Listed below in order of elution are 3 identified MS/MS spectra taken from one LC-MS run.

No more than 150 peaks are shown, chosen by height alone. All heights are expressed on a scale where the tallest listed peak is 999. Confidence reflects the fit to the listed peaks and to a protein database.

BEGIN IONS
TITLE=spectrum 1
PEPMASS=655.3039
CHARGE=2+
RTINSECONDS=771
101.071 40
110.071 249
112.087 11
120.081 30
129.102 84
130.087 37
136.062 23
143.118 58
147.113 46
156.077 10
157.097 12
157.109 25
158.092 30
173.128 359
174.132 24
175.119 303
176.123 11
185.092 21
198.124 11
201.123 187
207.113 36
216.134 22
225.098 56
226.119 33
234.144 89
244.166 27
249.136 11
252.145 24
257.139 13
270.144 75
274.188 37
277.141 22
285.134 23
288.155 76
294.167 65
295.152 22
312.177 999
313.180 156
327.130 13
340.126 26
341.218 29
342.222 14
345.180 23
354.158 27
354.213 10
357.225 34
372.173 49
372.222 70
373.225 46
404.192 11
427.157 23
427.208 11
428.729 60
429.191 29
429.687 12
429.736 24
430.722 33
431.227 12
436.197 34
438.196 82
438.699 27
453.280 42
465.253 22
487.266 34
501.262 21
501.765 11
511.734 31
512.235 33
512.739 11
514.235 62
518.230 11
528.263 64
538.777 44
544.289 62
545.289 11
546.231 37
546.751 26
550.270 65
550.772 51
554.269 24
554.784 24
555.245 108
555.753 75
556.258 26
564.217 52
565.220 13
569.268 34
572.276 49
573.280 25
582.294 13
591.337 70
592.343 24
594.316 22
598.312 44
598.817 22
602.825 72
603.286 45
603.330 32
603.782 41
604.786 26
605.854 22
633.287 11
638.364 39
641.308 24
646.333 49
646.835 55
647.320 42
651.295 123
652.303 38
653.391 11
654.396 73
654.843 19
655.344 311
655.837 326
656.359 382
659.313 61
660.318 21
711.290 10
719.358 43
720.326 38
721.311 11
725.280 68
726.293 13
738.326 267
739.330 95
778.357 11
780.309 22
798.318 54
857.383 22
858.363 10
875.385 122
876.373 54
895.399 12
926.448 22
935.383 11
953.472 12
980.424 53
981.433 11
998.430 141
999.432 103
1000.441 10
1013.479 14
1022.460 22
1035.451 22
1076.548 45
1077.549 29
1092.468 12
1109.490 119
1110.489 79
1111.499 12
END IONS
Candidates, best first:
1) TVSFHSHSDHR (prob. 99%)
Mods: none
Species: Homo sapiens
Neutral mass: 1308.593 Da
Fragment annotation: 110.071 = H immonium, 112.087 = R-NH3 immonium, 120.081 = F immonium, 157.109 = y1-H2O, 158.092 = y1-NH3, 173.128 = a2, 174.132 = a2 M+1, 175.119 = y1, 176.123 = y1 M+1, 201.123 = b2, 225.098 = HS internal, 257.139 = FH-CO internal, 270.144 = b3-H2O, 285.134 = FH internal, 288.155 = b3, 294.167 = y2-H2O, 295.152 = y2-NH3, 312.177 = y2, 313.180 = y2 M+1, 340.126 = HSD internal, 427.157 = SHSD internal, 427.208 = y3, 429.191 = y7-H2O++, 429.687 = y7-NH3++, 438.196 = y7++, 438.699 = y7++ M+1, 511.734 = y8++, 512.235 = y8++ M+1, 512.739 = y8++ M+2, 514.235 = y4, 544.289 = a5, 545.289 = a5 M+1, 554.269 = b5-H2O, 555.245 = y9++, 572.276 = b5, 573.280 = b5 M+1, 633.287 = y5-H2O, 641.308 = b6-H2O, 651.295 = y5, 652.303 = y5 M+1, 659.313 = b6, 660.318 = b6 M+1, 738.326 = y6, 739.330 = y6 M+1, 778.357 = b7-H2O, 857.383 = y7-H2O, 858.363 = y7-NH3, 875.385 = y7, 980.424 = b9-H2O, 981.433 = b9-H2O M+1, 998.430 = b9, 999.432 = b9 M+1, 1000.441 = b9 M+2, 1022.460 = y8, 1092.468 = y9-NH3, 1109.490 = y9, 1110.489 = y9 M+1, 1111.499 = y9 M+2

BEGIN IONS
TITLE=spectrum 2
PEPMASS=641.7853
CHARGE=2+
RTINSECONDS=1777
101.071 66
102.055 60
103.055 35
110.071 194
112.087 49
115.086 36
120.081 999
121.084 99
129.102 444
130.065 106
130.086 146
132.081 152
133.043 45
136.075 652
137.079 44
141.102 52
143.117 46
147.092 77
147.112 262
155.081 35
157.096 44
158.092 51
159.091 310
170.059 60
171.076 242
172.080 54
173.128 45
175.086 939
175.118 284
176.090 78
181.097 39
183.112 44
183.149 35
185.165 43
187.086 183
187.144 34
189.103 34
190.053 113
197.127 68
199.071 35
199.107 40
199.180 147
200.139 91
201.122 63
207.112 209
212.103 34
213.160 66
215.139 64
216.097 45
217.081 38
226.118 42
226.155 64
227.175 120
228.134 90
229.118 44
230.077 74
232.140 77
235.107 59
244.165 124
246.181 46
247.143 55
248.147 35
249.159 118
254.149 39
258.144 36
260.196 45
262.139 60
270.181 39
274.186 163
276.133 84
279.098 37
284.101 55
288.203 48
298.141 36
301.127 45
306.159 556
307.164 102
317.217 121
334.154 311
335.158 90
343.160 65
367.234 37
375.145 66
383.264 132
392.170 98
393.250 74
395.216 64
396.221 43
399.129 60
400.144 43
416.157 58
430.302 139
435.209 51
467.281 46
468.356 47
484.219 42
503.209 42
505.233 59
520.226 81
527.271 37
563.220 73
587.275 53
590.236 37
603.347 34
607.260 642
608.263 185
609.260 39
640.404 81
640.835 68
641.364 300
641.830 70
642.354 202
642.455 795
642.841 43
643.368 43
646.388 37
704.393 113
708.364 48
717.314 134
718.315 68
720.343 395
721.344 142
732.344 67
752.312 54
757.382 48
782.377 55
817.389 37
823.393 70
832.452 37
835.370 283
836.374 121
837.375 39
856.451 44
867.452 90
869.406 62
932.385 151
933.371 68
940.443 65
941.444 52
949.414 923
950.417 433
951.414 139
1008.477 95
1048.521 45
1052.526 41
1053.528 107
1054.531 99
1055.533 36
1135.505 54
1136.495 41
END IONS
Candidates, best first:
1) FWNDISQC[+57.0215]GR (prob. 99%)
Mods: carbamidomethylation on C8
Species: Homo sapiens
Neutral mass: 1281.556 Da
Fragment annotation: 101.071 = Q immonium, 112.087 = R-NH3 immonium, 120.081 = F immonium, 121.084 = F immonium M+1, 133.043 = C(cam) immonium, 158.092 = y1-NH3, 159.091 = W immonium, 175.118 = y1, 232.140 = y2, 306.159 = a2, 307.164 = a2 M+1, 334.154 = b2, 335.158 = b2 M+1, 343.160 = NDI internal, 375.145 = y3-NH3, 392.170 = y3, 416.157 = WND internal, 520.226 = y4, 563.220 = b4, 590.236 = y5-NH3, 607.260 = y5, 608.263 = y5 M+1, 720.343 = y6, 721.344 = y6 M+1, 835.370 = y7, 836.374 = y7 M+1, 837.375 = y7 M+2, 932.385 = y8-NH3, 949.414 = y8, 950.417 = y8 M+1, 951.414 = y8 M+2

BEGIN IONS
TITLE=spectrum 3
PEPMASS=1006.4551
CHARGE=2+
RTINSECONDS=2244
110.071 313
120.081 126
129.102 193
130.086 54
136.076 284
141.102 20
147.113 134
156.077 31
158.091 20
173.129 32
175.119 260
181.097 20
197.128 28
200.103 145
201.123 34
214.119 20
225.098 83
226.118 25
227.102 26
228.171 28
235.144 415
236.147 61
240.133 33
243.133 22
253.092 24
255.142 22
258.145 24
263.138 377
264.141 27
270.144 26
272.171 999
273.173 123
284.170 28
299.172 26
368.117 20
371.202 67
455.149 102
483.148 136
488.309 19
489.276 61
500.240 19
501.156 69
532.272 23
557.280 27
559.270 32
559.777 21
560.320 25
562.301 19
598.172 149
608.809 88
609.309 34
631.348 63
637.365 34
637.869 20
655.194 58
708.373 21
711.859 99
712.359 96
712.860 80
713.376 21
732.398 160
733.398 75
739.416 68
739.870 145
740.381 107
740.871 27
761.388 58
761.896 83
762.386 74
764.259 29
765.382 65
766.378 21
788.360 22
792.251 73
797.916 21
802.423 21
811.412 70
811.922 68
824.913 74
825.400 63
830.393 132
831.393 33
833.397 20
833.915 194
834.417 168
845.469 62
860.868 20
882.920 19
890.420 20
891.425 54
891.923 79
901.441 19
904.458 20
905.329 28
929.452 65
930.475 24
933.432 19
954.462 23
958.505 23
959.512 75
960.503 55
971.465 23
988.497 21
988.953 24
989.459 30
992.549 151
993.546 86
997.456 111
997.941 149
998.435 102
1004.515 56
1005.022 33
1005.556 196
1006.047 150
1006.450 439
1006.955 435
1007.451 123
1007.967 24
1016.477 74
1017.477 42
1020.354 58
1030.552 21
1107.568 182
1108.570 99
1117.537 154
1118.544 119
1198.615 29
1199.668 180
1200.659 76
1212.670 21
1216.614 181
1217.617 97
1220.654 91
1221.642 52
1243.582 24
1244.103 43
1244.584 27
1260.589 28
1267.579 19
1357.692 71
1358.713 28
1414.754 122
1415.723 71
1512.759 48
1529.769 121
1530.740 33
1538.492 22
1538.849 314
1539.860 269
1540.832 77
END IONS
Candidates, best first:
1) DDDHN[+0.9840]GHIDFITAASNLR (prob. 99%)
Mods: deamidation on N5
Species: Homo sapiens
Neutral mass: 2010.896 Da
Fragment annotation: 110.071 = H immonium, 120.081 = F immonium, 158.091 = y1-NH3, 175.119 = y1, 368.117 = DDH internal, 455.149 = a4, 483.148 = b4, 489.276 = y4, 560.320 = y5, 598.172 = b5, 631.348 = y6, 655.194 = b6, 732.398 = y7, 733.398 = y7 M+1, 764.259 = a7, 765.382 = y14++, 792.251 = b7, 824.913 = y15-H2O++, 825.400 = y15-NH3++, 833.915 = y15++, 834.417 = y15++ M+1, 845.469 = y8, 882.920 = y16-NH3++, 891.425 = y16++, 891.923 = y16++ M+1, 905.329 = b8, 992.549 = y9, 993.546 = y9 M+1, 997.456 = precursor-H2O++, 997.941 = precursor-NH3++, 998.435 = precursor-NH3++ M+1, 1006.450 = precursor++, 1006.955 = precursor++ M+1, 1007.451 = precursor++ M+2, 1020.354 = b9, 1107.568 = y10, 1108.570 = y10 M+1, 1220.654 = y11, 1357.692 = y12, 1414.754 = y13, 1512.759 = y14-NH3, 1529.769 = y14

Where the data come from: Species of origin: Homo sapiens. Experimental condition: run type: fraction series; strain: MHCC97H; material: cells; health: hepatocellular carcinoma; method: Q Exactive, data-dependent LC-MS/MS. Method used for fragmentation: HCD.